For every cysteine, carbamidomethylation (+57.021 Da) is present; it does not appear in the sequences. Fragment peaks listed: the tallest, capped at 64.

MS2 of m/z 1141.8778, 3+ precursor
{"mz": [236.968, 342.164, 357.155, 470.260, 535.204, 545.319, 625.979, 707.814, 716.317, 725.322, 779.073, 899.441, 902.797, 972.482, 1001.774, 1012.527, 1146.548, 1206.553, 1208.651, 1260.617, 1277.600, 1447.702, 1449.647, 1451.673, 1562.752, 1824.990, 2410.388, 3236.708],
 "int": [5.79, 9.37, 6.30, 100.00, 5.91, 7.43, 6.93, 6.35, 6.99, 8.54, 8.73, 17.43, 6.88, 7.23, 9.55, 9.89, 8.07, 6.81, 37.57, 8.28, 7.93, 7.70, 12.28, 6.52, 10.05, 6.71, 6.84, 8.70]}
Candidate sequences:
* QFIRSPNESSMGDITSGTFCPVIGDASVPPEK | 90%
Calculated mass: 3422.6123 Da | Precursor mass error: -0.2 ppm | Intensity explained: 68% | Bond coverage: 10 of 31 | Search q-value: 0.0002 | Neutral mass: 3422.612 Da | Order taken from the database: Q1-R4, S5-E8, G12-D13, T15-C20, P21-V22, G24-V28, P29-K32
Peak labels:
mz,ion
470.260,y4+
545.319,b4+
716.317,b13-H2O++
725.322,b13++
899.441,y9+
972.482,b8+
1012.527,y10+
1146.548,b10+
1206.553,b22++
1208.651,y12+
1277.600,b11+
1449.647,b13+
1562.752,b14+

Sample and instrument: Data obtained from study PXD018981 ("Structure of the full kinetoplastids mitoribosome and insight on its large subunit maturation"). Organisms in this study: Leishmania tarentolae and Trypanosoma cruzi cruzi. Proteolysis: trypsin. Data acquired on Q Exactive.